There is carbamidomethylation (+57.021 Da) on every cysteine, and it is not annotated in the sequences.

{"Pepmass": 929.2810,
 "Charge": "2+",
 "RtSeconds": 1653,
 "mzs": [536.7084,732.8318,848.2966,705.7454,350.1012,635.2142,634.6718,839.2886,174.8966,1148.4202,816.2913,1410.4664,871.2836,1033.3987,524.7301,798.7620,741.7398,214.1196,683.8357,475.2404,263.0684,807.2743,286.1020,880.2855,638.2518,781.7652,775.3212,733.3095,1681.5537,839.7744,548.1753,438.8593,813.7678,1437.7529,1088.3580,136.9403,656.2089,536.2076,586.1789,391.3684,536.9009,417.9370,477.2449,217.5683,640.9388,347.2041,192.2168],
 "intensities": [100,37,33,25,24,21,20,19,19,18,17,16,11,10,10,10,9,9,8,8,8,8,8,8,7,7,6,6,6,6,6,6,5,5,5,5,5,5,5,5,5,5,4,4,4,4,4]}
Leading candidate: VNGDDHHEEDM[+15.9949]DM[+15.9949]S[+79.9663]D (prob. 99%)
Mods: oxidation on M11, oxidation on M13 and phosphorylation on S14 | Error: -1.5 ppm | Explained intensity: 22% | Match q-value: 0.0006 | From protein: Serine/arginine-rich splicing factor 11 (SRSF11, Q05519) | Protein positions: 470-484 | Measured neutral mass: 1856.547 Da | Stretches of unproven order: V1-N2, G3-H6, M11-D12, M13-D15
Fragment assignments: 214.1196: b2 | 350.1012: y3-H3PO4 | 638.2518: b6 | 705.7454: b12++ | 775.3212: b7 | 813.7678: b14-H3PO4++ | 880.2855: precursor-H3PO4++ | 1033.3987: b9 | 1148.4202: b10 | 1410.4664: b12

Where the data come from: The biological material was derived from Homo sapiens. The sample: health: multiple myeloma; strain: MM.1S; extract: phosphopeptide enrichment (Fe3+-IMAC). Protease used: trypsin. Tandem mass spectra were obtained on Q Exactive Plus by means of HCD fragmentation.